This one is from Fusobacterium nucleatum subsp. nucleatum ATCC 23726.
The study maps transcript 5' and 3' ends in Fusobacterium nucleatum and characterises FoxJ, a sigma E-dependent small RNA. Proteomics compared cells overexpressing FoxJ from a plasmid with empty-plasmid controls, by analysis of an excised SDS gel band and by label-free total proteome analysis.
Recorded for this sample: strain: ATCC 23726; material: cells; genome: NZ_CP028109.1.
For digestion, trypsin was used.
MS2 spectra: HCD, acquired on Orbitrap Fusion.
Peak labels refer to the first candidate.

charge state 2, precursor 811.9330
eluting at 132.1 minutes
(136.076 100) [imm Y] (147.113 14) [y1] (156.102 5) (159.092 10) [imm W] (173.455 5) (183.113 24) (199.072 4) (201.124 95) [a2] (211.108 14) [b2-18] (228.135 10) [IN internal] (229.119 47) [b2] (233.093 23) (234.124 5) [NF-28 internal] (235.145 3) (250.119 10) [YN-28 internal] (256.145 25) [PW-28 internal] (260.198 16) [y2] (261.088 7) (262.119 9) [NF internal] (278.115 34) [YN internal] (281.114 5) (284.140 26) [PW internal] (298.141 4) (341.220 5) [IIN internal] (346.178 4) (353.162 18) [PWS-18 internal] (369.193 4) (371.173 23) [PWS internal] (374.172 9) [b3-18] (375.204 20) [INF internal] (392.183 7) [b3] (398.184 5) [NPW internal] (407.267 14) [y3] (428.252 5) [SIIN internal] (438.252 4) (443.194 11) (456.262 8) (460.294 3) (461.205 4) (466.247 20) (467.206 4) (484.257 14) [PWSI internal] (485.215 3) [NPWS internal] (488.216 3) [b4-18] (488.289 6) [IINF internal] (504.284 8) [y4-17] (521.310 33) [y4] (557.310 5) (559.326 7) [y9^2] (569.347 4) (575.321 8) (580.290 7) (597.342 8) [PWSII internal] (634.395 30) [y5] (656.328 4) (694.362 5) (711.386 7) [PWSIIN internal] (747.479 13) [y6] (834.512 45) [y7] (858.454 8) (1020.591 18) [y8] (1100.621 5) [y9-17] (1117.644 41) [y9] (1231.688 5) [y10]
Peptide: EVYNPWSIINFLK
Match confidence: very high, 99%
Chemical formula: C79H115N17O20; Calculated monoisotopic mass: 1621.8504 Da; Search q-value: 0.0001; Protein match: AAA-ATPase-like domain-containing protein (HMPREF0397_0320, D5RAT5); Protein positions: 282-294; Protein's organism: Fusobacterium nucleatum; Precursor neutral mass: 1621.851 Da; Stretches of unproven order: E1-V2